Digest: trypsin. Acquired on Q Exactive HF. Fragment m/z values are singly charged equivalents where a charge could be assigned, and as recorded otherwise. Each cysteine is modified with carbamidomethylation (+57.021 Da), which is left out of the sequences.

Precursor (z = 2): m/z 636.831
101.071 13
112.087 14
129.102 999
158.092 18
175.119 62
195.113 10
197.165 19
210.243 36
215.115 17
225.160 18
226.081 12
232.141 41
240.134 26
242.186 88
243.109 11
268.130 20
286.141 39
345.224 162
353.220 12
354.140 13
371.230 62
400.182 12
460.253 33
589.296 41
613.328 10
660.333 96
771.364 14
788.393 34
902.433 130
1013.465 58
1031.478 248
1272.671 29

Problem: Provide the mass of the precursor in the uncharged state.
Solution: Take the m/z, subtract 1.00728, multiply what remains by 2, and you get 1271.647 Da.

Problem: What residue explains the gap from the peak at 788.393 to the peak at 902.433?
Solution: Measured gap 114.040 versus residue mass 114.043: a match to asparagine (N).

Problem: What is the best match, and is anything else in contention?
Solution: LKENQAEDLGR, probability 99%

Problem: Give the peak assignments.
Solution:
101.071	Q immonium
112.087	R-NH3 immonium
158.092	y1-NH3
175.119	y1
215.115	y2-NH3
225.160	b2-NH3
232.141	y2
242.186	b2
243.109	internal NQ
286.141	internal DLG
345.224	y3
353.220	b3-H2O
371.230	b3
460.253	y4
589.296	y5
613.328	b5
660.333	y6
771.364	y7-NH3
788.393	y7
902.433	y8
1013.465	y9-H2O
1031.478	y9

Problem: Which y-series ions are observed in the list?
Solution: y1, y2, y3, y4, y5, y6, y7, y8 and y9.

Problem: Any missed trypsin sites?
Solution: Yes: after K2 (1 in all).

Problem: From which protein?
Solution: Predicted RNA-binding protein containing KH domain (H16_A2449, Q0K8Y3), residues 95 to 105.

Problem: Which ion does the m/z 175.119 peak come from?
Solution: Peak m/z 175.119 -> y1: the last residue (R), charge 1+.